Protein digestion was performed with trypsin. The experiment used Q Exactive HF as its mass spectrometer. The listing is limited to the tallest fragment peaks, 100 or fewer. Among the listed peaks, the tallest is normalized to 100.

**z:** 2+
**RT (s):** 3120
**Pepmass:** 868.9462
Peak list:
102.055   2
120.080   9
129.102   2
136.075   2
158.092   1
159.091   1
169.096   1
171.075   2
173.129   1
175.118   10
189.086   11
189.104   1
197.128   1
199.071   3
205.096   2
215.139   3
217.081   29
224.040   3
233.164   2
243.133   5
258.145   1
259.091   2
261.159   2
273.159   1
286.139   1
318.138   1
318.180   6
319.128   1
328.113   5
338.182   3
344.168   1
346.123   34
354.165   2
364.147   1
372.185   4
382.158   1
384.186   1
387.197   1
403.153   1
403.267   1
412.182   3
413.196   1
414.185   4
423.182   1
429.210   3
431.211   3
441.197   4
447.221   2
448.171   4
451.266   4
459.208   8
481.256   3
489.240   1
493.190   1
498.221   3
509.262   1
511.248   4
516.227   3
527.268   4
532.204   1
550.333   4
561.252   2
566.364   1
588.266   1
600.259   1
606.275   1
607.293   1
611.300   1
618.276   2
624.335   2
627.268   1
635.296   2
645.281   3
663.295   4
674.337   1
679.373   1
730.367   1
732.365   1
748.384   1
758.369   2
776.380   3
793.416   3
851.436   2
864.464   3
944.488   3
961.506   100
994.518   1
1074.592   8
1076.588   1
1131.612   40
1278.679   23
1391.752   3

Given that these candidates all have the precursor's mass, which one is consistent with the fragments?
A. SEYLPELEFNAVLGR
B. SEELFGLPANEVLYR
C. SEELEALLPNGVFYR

B
The matched b and y ions number 3 for A, 19 for B and 7 for C.

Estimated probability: 0.99
Fragment matches:
175.118 y1
338.182 y2
451.266 y3
550.333 y4
679.373 y5
793.416 y6
864.464 y7
961.506 y8
481.256 y8^2+
1074.592 y9
1131.612 y10
1278.679 y11
1391.752 y12
217.081 b2
346.123 b3
459.208 b4
606.275 b5
663.295 b6
776.380 b7
158.092 y1-NH3
199.071 b2-H2O
328.113 b3-H2O
441.197 b4-H2O
588.266 b5-H2O
645.281 b6-H2O
758.369 b7-H2O
189.086 a2
431.211 a4
748.384 a7
169.096 internal PA
205.096 internal FG
215.139 internal EL-CO
233.164 internal LF-CO
243.133 internal EL
259.091 internal EE
261.159 internal LF
318.180 internal LFG
412.182 internal PANE
447.221 internal ELFG
511.248 internal PANEV
624.335 internal PANEVL
102.055 imm. E
120.080 imm. F
136.075 imm. Y